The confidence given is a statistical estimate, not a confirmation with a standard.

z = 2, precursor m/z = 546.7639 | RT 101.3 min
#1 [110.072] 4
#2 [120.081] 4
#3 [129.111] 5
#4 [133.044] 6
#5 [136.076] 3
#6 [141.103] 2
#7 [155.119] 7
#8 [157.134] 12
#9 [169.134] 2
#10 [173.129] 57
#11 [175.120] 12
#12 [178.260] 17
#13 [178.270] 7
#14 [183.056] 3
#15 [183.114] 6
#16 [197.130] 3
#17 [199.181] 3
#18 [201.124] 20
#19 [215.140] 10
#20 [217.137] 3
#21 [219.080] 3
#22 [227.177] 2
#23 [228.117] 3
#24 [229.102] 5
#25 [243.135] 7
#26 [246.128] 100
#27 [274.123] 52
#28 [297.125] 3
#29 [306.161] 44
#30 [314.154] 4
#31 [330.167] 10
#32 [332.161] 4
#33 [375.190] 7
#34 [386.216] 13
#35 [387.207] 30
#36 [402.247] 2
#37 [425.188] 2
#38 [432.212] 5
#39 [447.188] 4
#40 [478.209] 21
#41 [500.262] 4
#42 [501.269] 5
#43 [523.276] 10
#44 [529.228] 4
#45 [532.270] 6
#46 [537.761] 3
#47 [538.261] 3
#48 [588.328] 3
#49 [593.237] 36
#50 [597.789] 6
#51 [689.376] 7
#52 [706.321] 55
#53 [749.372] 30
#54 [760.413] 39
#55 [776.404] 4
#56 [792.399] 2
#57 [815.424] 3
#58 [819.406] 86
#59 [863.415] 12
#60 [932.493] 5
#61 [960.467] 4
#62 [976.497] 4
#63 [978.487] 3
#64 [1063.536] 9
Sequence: C(cam)LLIDGDMR
ID confidence: firm, 99%
Lower-ranked matches: none close
PTMs: carbamidomethylation on C1; Molecular formula: C44H77N13O15S2; Precursor mass error: +2.6 ppm; Backbone bonds with an ion: 7 of 8; Protein match: non-specific protein-tyrosine kinase (pssP, Q2K589); Precursor neutral mass: 1091.513 Da; Order not shown by the fragments: G6-D7
Matched peaks:
m/z 133.04: a1
m/z 175.12: y1
m/z 199.18: internal LL-CO
m/z 227.18: internal LL
m/z 246.13: a2
m/z 274.12: b2
m/z 297.13: y5^2+
m/z 306.16: y2
m/z 387.21: b3
m/z 478.21: y4
m/z 537.76: p-H2O^2+
m/z 538.26: p-H2O^2+ 13C
m/z 593.24: y5
m/z 706.32: y6
m/z 819.41: y7
m/z 932.49: y8
Another precursor seems to contribute: SIELMSLNPEHPNR, 3+, precursor 546.28. Ions: b2 201.12, b3 330.17, y3 386.22, y4 523.28, y6 749.37, y7 863.42, y8 976.50, y9 1063.54

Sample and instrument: Species of origin: Rhizobium etli CFN 42. Sample conditions: strain: CFN42; material: bacteroids from root nodules; setting: symbiosis with Phaseolus vulgaris; time: 18 days post-inoculation. The proteins underwent trypsin digestion. The measurements used LTQ as the mass spectrometer and HCD for fragmentation.